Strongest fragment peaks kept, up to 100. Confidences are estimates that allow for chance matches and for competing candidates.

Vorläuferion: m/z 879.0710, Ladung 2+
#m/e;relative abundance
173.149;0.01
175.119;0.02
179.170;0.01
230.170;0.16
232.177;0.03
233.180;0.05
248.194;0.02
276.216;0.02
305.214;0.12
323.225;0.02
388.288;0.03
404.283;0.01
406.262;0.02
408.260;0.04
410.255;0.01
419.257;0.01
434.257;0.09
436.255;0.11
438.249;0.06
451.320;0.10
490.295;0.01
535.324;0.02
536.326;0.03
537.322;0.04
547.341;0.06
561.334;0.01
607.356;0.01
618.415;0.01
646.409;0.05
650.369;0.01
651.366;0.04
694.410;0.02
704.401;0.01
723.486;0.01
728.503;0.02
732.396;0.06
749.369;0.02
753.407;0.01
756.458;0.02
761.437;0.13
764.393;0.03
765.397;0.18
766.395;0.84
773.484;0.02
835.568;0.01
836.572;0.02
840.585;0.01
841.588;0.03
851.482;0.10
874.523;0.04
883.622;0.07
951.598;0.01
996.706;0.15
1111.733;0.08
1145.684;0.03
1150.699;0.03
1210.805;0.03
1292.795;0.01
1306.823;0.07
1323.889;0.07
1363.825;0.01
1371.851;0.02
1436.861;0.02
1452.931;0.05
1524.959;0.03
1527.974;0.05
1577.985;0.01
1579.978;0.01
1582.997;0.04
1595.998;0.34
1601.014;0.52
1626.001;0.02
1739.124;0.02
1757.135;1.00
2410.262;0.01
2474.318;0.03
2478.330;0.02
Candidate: (tmtpro)-ELVDIK(tmtpro)K(tmtpro)
Confidence in the match: 0.90
Other contenders: (tmtpro)-ELVDLK(tmtpro)K(tmtpro) 0.10
I/L variants: identical fragment masses.
Modified residues: a TMTpro tag on the N-terminus, a TMTpro tag on K6 and a TMTpro tag on K7
Mass error: -0.3 ppm
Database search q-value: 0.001
Precursor neutral mass: 1756.127 Da
Order not shown by the fragments: none
Annotation, taking the likeliest candidate:
mz,ion
451.320,y1
883.622,y2
996.706,y3
1111.733,y4
1210.805,y5
1323.889,y6
434.257,b1
547.341,b2
646.409,b3
761.437,b4
874.523,b5
1306.823,b6
406.262,a1
618.415,a3
1757.135,prec
305.214,cleaved tag

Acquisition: The material is from Python bivittatus. Experimental condition: material: heart ventricle tissue; mixed: pooled feeding timepoints (TMT multiplex). The sample was digested using trypsin. The instrument was Q Exactive HF-X. Charge deconvolution was applied to those fragments whose charge was readable.